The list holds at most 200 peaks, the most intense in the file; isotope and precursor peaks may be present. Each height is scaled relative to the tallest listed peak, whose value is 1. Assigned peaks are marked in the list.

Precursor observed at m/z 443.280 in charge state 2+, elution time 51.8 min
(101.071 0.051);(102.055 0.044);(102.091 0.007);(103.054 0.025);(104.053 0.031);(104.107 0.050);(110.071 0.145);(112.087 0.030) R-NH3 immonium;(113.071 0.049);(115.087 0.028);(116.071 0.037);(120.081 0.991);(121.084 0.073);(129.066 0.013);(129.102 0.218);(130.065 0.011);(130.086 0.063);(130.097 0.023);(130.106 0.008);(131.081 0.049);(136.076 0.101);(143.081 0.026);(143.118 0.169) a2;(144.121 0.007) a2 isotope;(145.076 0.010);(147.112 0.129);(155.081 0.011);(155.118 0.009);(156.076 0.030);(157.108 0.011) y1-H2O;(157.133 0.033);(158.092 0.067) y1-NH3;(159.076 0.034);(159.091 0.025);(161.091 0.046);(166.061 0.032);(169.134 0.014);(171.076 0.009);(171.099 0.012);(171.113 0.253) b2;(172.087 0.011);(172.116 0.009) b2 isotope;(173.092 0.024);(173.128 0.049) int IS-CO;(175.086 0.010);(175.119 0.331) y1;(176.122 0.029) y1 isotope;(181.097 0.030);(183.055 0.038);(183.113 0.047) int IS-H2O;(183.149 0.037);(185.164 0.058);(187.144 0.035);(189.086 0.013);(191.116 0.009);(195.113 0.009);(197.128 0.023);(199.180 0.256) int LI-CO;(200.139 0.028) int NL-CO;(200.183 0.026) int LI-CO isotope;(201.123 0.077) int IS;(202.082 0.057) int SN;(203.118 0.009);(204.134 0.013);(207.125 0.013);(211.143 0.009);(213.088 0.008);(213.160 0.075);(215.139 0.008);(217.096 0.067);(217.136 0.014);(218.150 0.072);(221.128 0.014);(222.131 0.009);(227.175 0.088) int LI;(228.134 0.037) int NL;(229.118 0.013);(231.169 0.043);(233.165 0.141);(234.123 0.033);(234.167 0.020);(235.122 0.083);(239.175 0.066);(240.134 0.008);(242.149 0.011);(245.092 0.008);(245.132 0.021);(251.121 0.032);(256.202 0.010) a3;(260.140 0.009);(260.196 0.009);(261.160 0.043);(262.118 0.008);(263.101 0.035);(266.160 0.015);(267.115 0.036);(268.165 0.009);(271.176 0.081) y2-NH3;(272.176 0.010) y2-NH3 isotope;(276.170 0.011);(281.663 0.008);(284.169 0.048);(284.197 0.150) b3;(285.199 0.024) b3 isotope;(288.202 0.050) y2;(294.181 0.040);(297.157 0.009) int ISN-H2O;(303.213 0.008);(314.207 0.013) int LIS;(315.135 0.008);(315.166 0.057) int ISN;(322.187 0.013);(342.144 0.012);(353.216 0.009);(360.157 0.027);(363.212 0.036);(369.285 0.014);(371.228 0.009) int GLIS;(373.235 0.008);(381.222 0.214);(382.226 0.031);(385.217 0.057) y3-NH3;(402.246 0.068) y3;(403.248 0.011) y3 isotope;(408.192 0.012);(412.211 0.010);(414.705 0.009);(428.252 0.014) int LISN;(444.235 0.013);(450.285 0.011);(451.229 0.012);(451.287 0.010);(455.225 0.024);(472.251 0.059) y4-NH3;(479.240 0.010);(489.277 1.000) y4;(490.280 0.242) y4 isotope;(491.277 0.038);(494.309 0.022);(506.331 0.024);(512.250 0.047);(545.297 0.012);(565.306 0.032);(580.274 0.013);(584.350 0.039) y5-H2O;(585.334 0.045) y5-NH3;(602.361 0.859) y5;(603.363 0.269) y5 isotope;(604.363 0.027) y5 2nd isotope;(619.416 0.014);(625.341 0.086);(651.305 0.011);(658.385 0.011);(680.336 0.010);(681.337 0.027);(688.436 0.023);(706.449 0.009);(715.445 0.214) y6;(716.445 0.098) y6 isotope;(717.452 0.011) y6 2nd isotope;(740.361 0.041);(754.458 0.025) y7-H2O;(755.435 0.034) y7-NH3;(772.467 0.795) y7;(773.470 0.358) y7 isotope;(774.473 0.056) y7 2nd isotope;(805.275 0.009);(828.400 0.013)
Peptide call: LGLISNLR
ID confidence: 99%
Modifications: none
Share of listed intensity explained: 57%
Bonds covered: 7 of 7
Source protein: 18S rRNA aminocarboxypropyltransferase (Dmel\CG4338, Q9VFA0)
Residues: 90-97
Observed mass: 884.545 Da
Residues the ladder does not order: none

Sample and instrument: Sample origin: Drosophila melanogaster. Peptides were produced with trypsin as the protease. The instrument was Q Exactive, and the fragmentation method was HCD.